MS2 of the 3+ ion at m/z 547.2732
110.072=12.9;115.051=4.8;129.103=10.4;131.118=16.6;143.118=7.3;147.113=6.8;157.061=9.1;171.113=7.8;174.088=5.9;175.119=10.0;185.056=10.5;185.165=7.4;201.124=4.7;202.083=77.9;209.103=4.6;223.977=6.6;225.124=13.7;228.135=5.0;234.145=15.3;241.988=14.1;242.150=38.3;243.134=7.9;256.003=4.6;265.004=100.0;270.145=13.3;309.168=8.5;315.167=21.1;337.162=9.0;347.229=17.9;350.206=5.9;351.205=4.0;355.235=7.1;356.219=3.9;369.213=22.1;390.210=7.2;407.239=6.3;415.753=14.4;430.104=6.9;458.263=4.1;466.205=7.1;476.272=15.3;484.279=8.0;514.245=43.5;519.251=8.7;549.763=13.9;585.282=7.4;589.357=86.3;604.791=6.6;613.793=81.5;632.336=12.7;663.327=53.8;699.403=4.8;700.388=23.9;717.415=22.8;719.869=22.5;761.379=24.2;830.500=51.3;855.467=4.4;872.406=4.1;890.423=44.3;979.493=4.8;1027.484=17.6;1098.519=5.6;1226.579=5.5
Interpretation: SNLVGAAHEELQ[Deamidated]QSR
Estimated probability: 0.95
Formula: C67H110N22O26 | Intensity explained: 47% | Cleavages seen: 12 of 14 | Protein match: Prelamin-A/C (LMNA, P02545) | Protein positions: 282-296 | Organism: Homo sapiens | Measured neutral mass: 1638.798 Da | Order not fixed by the main ion series: S1-N2, Q13-S14
Assigned peaks: 175.12 (y1) | 390.21 (y3) | 519.25 (y4) | 632.34 (y5) | 761.38 (y6) | 890.42 (y7) | 1027.48 (y8) | 514.25 (y8++) | 1098.52 (y9) | 549.76 (y9++) | 585.28 (y10++) | 1226.58 (y11) | 613.79 (y11++) | 663.33 (y12++) | 719.87 (y13++) | 202.08 (b2) | 315.17 (b3) | 872.41 (y7-H2O) | 604.79 (y11-H2O++) | 185.06 (b2-NH3) | 174.09 (a2) | 209.10 (AH internal) | 225.12 (EL-H2O internal) | 228.14 (NL internal) | 243.13 (EL internal) | 337.16 (GAAH internal) | 110.07 (H immonium)

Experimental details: The sample was prepared from Homo sapiens. The technique used to fragment the peptides was HCD.